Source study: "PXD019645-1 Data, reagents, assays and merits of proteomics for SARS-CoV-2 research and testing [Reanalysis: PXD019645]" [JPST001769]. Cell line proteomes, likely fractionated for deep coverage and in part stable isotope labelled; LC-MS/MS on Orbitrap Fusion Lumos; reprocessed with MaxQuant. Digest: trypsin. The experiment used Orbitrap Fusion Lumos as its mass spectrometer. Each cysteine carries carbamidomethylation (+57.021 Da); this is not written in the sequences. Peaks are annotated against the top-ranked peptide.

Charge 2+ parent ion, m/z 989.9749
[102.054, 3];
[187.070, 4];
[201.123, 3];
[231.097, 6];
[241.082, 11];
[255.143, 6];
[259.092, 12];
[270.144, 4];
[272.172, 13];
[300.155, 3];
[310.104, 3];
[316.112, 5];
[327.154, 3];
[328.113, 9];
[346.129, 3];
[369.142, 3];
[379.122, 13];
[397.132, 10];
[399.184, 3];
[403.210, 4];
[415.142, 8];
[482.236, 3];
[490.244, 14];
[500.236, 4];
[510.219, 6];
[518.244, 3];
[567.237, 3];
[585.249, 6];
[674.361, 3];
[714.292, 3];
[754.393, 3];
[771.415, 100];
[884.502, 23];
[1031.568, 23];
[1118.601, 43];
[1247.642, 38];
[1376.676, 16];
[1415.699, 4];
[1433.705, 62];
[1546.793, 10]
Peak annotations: y7 at 771.415, y13 at 1433.705, y10 at 1118.601, y11 at 1247.642, y9 at 1031.568, y8 at 884.502, y12 at 1376.676, y4 at 490.244, y2 at 272.172, b2 at 259.092, b2-18 at 241.082, y14 at 1546.793, b3-18 at 328.113, b4-18 at 415.142, b6-18 at 585.249, a2 at 231.097, y2-17 at 255.143, GEE internal at 316.112, y3 at 403.210, GE internal at 187.070, y13-18 at 1415.699, y7-17 at 754.393, b7-18 at 714.292, LGE internal at 300.155, b3 at 346.129, a1 at 102.054, y6 at 674.361, SL internal at 201.123
Peptide call: EESSLGEESFLPALSMPR - high
PTMs: none